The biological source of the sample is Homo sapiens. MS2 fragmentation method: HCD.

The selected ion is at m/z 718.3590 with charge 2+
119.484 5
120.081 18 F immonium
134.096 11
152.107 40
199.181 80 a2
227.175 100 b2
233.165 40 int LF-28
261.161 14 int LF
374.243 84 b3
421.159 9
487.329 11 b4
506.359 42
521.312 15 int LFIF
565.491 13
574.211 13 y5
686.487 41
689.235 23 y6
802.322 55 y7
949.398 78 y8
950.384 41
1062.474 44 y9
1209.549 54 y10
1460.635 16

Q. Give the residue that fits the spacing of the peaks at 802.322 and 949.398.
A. The residue mass of phenylalanine (F) is 147.068, which matches the gap of 147.076.

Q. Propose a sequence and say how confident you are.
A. {"ILFIFIDSDHTD": "secure"}

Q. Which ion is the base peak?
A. The ion b2 accounts for m/z 227.175: the first 2 residues (IL), charge 1+.

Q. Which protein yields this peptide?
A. Protein disulfide-isomerase (P4HB, P07237), residues 286 to 297.